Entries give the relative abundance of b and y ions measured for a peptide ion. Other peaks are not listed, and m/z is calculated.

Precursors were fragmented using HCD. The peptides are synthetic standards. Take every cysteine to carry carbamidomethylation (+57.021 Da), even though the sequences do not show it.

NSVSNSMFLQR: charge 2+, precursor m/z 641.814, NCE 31
- 175.119/11 = y1
- 202.082/33 = b2
- 301.151/27 = b3
- 303.178/11 = y2
- 388.183/4 = b4
- 416.262/12 = y3
- 563.330/21 = y4
- 589.258/1 = b6
- 694.370/17 = y5
- 781.403/22 = y6
- 895.445/23 = y7
- 982.477/100 = y8
- 1081.546/22 = y9
- 1168.578/1 = y10

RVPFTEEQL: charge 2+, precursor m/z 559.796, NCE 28
- 132.102/22 = y1
- 256.177/36 = b2
- 260.160/15 = y2
- 301.176/2 = b5^2+
- 365.698/6 = b6^2+
- 389.203/3 = y3
- 430.219/9 = b7^2+
- 494.248/9 = b8^2+
- 500.298/29 = b4
- 601.346/38 = b5
- 730.388/100 = b6
- 859.431/82 = b7
- 863.415/10 = y7
- 987.489/39 = b8

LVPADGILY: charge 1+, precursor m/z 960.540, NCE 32
- 213.160/8 = b2
- 295.165/17 = y2
- 310.213/4 = b3
- 496.277/4 = b5
- 553.298/25 = b6
- 666.382/25 = b7
- 748.388/100 = y7
- 779.466/4 = b8

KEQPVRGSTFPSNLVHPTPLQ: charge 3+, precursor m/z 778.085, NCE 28
- 147.076/72 = y1
- 260.160/11 = y2
- 357.213/100 = y3
- 386.203/11 = b3
- 458.261/6 = y4
- 492.267/6 = b9^2+
- 555.314/44 = y5
- 565.801/44 = b10^2+
- 601.830/28 = y11^2+
- 614.328/11 = b11^2+
- 675.364/6 = y12^2+
- 692.373/17 = y6
- 714.865/17 = b13^2+
- 769.404/6 = y14^2+
- 771.407/22 = b14^2+
- 791.441/11 = y7
- 820.941/28 = b15^2+
- 875.965/11 = y16^2+
- 889.471/72 = b16^2+
- 974.026/39 = y18^2+
- 988.521/56 = b18^2+
- 1018.568/6 = y9
- 1038.055/17 = y19^2+
- 1093.589/44 = b20^2+
- 1102.577/33 = y20^2+
- 1105.600/6 = y10
- 1130.595/22 = b10
- 1202.653/22 = y11

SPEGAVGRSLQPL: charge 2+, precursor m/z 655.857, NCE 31
- 132.102/5 = y1
- 185.092/15 = b2
- 229.155/100 = y2
- 314.135/11 = b3
- 357.213/3 = y3
- 371.156/3 = b4
- 442.193/8 = b5
- 477.754/3 = b10^2+
- 541.262/7 = b6
- 541.783/14 = b11^2+
- 612.341/3 = y12^2+
- 770.452/18 = y7
- 869.520/16 = y8
- 940.557/8 = y9
- 954.500/15 = b10
- 997.579/22 = y10
- 1082.559/61 = b11
- 1126.621/8 = y11

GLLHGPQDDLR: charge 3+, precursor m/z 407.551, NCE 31
- 171.113/9 = b2
- 175.119/19 = y1
- 288.203/100 = y2
- 372.188/2 = y6^2+
- 403.230/16 = y3
- 469.228/24 = y8^2+
- 478.277/5 = b5
- 518.257/21 = y4
- 525.770/2 = y9^2+
- 646.315/6 = y5
- 743.368/14 = y6
- 800.390/56 = y7

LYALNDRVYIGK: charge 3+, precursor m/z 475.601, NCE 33
- 147.113/46 = y1
- 204.134/81 = y2
- 277.155/22 = b2
- 317.218/20 = y3
- 348.192/7 = b3
- 480.282/8 = y4
- 482.764/10 = y8^2+
- 539.306/35 = y9^2+
- 574.825/100 = y10^2+
- 575.319/96 = b5
- 579.350/3 = y5
- 639.846/2 = b11^2+
- 656.356/36 = y11^2+
- 735.451/9 = y6
- 850.478/8 = y7
- 945.515/27 = b8
- 964.521/32 = y8
- 1077.605/13 = y9
- 1108.579/11 = b9
- 1148.642/5 = y10

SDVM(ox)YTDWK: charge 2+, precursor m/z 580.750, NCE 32
- 147.113/19 = y1
- 203.066/41 = b2
- 302.135/34 = b3
- 333.192/100 = y2
- 430.186/6 = y6^2+
- 448.219/24 = y3
- 449.170/16 = b4
- 479.721/9 = y7^2+
- 549.267/35 = y4
- 612.233/2 = b5
- 712.330/77 = y5
- 859.365/58 = y6
- 958.434/16 = y7
- 1073.461/4 = y8

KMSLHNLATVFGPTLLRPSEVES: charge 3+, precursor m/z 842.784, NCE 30
- 106.050/24 = y1
- 235.092/19 = y2
- 356.184/14 = b6^2+
- 412.726/19 = b7^2+
- 448.245/43 = b8^2+
- 498.768/100 = b9^2+
- 548.303/67 = b10^2+
- 597.318/29 = b5
- 614.333/33 = y11^2+
- 621.837/38 = b11^2+
- 647.288/29 = y6
- 650.348/33 = b12^2+
- 749.398/19 = b14^2+
- 803.389/43 = y7
- 805.940/24 = b15^2+
- 824.445/48 = b7
- 895.482/33 = b8
- 916.473/71 = y8
- 940.532/57 = b17^2+
- 996.530/29 = b9
- 1029.557/29 = y9
- 1095.598/57 = b10
- 1097.096/38 = b20^2+
- 1130.605/29 = y10
- 1146.630/38 = b21^2+
- 1211.152/19 = b22^2+
- 1227.658/86 = y11
- 1242.666/29 = b11
- 1284.679/76 = y12
- 1299.688/24 = b12
- 1431.748/19 = y13

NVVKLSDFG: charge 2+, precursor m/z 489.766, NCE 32
- 214.119/65 = b2
- 223.108/38 = y2
- 313.187/20 = b3
- 338.135/5 = y3
- 425.167/3 = y4
- 441.282/3 = b4
- 538.251/12 = y5
- 554.366/12 = b5
- 641.398/5 = b6
- 666.346/43 = y6
- 756.425/48 = b7
- 765.414/100 = y7
- 864.483/3 = y8

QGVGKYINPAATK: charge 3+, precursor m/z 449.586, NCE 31
- 147.113/21 = y1
- 186.087/5 = b2
- 244.147/37 = y5^2+
- 248.160/19 = y2
- 285.156/2 = b3
- 319.198/25 = y3
- 342.177/4 = b4
- 390.235/18 = y4
- 470.272/4 = b5
- 487.287/100 = y5
- 503.290/4 = y9^2+
- 531.801/11 = y10^2+
- 581.335/3 = y11^2+
- 601.330/35 = y6
- 609.846/6 = y12^2+
- 633.336/2 = b6
- 714.414/14 = y7
- 746.420/2 = b7
- 860.462/1 = b8
- 877.478/17 = y8
- 1062.594/1 = y10

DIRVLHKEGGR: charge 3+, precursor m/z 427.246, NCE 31
- 175.119/18 = y1
- 273.653/36 = y5^2+
- 289.162/36 = y3
- 299.190/2 = b5^2+
- 342.183/20 = y6^2+
- 367.719/9 = b6^2+
- 385.219/9 = b3
- 398.725/2 = y7^2+
- 418.204/100 = y4
- 431.767/38 = b7^2+
- 448.259/4 = y8^2+
- 484.288/11 = b4
- 496.288/9 = b8^2+
- 546.299/53 = y5
- 597.372/38 = b5
- 683.358/4 = y6
- 734.431/22 = b6

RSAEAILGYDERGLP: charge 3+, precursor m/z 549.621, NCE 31
- 116.071/93 = y1
- 258.132/2 = b5^2+
- 314.674/2 = b6^2+
- 315.178/2 = b3
- 371.216/2 = b7^2+
- 442.277/3 = y4
- 444.220/12 = b4
- 515.257/61 = b5
- 571.320/19 = y5
- 628.341/100 = b6
- 681.344/6 = b12^2+
- 686.347/22 = y6
- 709.855/29 = b13^2+
- 741.425/15 = b7
- 766.397/42 = b14^2+
- 798.447/16 = b8
- 849.410/16 = y7
- 906.432/61 = y8
- 1019.516/16 = y9
- 1076.537/8 = b10